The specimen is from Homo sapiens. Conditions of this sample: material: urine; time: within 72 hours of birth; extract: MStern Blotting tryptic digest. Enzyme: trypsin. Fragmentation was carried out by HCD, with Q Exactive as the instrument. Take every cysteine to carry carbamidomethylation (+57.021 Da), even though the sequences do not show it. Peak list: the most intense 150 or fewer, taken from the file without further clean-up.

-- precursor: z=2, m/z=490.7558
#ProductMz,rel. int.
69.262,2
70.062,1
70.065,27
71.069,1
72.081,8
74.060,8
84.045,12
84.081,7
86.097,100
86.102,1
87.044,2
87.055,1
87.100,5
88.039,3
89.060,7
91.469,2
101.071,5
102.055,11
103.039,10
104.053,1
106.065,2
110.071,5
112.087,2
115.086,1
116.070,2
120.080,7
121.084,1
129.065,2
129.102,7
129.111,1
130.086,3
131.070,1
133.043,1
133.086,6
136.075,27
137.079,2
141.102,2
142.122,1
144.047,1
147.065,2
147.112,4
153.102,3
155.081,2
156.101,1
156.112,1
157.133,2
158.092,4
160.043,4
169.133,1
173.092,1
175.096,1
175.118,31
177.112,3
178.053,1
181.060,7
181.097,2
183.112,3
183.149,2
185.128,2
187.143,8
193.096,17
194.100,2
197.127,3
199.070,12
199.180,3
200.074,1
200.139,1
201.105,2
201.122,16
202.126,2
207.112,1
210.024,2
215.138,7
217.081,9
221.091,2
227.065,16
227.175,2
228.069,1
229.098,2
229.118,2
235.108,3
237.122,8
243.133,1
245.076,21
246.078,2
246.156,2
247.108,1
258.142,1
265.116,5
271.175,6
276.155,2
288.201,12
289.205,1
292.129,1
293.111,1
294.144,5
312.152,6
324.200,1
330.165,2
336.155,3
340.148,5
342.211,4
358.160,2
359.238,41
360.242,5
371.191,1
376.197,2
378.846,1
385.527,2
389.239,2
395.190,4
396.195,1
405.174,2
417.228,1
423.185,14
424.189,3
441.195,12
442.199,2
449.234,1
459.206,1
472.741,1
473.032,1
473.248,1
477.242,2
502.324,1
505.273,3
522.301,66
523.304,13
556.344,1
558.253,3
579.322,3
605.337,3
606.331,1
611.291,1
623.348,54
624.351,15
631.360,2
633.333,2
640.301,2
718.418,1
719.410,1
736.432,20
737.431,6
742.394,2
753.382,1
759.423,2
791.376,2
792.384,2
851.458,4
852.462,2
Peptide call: EDLTYALR - 0.99
Modified residues: none
Chemical formula: C43H69N11O15
Calculated monoisotopic mass: 979.4975 Da
Matched intensity: 67%
Bond coverage: 7 of 7
Species: Homo sapiens
Stretches of unproven order: none
Assigned peaks:
* 175.12 = y1
* 288.20 = y2
* 359.24 = y3
* 522.30 = y4
* 623.35 = y5
* 736.43 = y6
* 851.46 = y7
* 245.08 = b2
* 358.16 = b3
* 459.21 = b4
* 158.09 = y1-17
* 271.18 = y2-17
* 342.21 = y3-17
* 505.27 = y4-17
* 605.34 = y5-18
* 718.42 = y6-18
* 719.41 = y6-17
* 417.23 = y7-18^2
* 227.07 = b2-18
* 340.15 = b3-18
* 441.20 = b4-18
* 102.06 = a1
* 217.08 = a2
* 330.17 = a3
* 157.13 = int AL-28
* 185.13 = int AL
* 187.14 = int LT-28
* 197.13 = int LT-18
* 201.12 = int DL-28
* 207.11 = int YA-28
* 215.14 = int LT
* 229.12 = int DL
* 235.11 = int YA
* 237.12 = int TY-28
* 247.11 = int TY-18
* 265.12 = int TY
* 336.16 = int TYA
* 449.23 = int LTYA
* 74.06 = imm. T
* 84.05 = imm. E-18
* 86.10 = imm. L/I
* 88.04 = imm. D
* 112.09 = imm. R-17
* 136.08 = imm. Y
* 137.08 = imm. Y 13C
* 202.13 = int DL-28 13C
* 228.07 = b2-18 13C
* 246.08 = b2 13C
* 289.21 = y2 13C
* 360.24 = y3 13C
* 442.20 = b4-18 13C
* 523.30 = y4 13C
* 624.35 = y5 13C
* 737.43 = y6 13C
* 852.46 = y7 13C